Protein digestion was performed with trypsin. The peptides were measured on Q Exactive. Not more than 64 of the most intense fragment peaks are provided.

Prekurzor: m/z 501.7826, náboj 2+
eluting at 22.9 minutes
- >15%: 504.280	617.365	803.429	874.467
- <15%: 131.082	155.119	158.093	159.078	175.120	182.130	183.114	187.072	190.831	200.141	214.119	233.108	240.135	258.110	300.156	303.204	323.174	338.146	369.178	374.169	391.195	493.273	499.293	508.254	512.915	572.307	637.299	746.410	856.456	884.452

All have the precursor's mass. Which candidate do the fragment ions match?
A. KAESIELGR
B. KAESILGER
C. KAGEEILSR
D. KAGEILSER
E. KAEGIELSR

KAGEILSER, labeled D.

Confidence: 99%
Marked peaks: 158.093 (y1-NH3), 159.078 (GE-CO internal), 175.120 (y1), 182.130 (b2-H2O), 183.114 (b2-NH3), 187.072 (GE internal), 200.141 (b2), 240.135 (b3-NH3), 258.110 (AGE internal), 300.156 (GEI internal), 369.178 (b4-NH3), 374.169 (y3-NH3), 391.195 (y3), 493.273 (precursor-NH3^2), 499.293 (b5), 504.280 (y4), 617.365 (y5), 746.410 (y6), 803.429 (y7), 856.456 (y8-H2O), 874.467 (y8)